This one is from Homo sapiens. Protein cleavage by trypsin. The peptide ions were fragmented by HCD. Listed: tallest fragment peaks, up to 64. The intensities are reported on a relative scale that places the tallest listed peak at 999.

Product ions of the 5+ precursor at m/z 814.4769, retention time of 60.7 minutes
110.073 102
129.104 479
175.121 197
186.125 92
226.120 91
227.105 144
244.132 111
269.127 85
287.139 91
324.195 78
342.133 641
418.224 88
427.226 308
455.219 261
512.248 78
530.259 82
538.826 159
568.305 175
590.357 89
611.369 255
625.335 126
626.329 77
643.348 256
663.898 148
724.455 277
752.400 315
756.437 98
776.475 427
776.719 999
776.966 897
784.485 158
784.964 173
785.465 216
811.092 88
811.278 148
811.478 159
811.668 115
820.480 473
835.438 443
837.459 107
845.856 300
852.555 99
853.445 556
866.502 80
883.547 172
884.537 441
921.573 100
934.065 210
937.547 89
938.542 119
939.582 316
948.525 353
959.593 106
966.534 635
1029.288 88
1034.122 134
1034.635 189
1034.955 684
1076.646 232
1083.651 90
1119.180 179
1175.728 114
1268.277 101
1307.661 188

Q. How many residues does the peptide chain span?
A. Residue count: 37.

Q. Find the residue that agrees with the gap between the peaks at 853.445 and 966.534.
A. Peak-to-peak difference 113.089; matches leucine or isoleucine (L/I), residue mass 113.084.

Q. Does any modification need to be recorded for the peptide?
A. Yes; cyclisation to pyroglutamate on the N-terminus.

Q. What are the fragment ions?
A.
ion	m/z
y1+	175.121
y5+	611.369
y6+	724.455
y7+	852.555
y8+	939.582
y9+	1076.646
y9++	538.826
y11++	663.898
y13++	784.964
y14++	820.480
y15++	884.537
y16++	934.065
y18++	1034.122
y19++	1083.651
y20++	1119.180
y21++	1175.728
y23++	1268.277
y23+++	845.856
y24+++	883.547
y26+++	959.593
y28+++	1034.955
b3+	324.195
b7+	752.400
b8+	853.445
b8++	427.226
b9+	966.534
b12+	1307.661
y8-H2O+	921.573
y14-H2O++	811.478
b8-H2O+	835.438
b8-H2O++	418.224
b9-H2O+	948.525
a9+	938.542
int KG	186.125
int PE	227.105
int DK	244.132
int GQT-H2O	269.127
int GQT	287.139
int PED	342.133
int IPED	455.219
int PEDIL	568.305
H immonium	110.073
y13++ 13C	785.465

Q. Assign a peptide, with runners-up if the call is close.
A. (-17.03)-QVIDKGQTIPEDILGKIAVSIVKALEHLHSKLSVIHR
Certainty: 99%

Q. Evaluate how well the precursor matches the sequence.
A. Theoretical m/z = 814.4725, thus error = +5.5 ppm.

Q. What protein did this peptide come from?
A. Dual specificity mitogen-activated protein kinase kinase 6 (MAP2K6, P52564), residues 142 to 178.

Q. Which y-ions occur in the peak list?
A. y1, y5, y6, y7, y8, y9, y11, y13, y14, y15, y16, y18, y19, y20, y21, y23, y24, y26 and y28.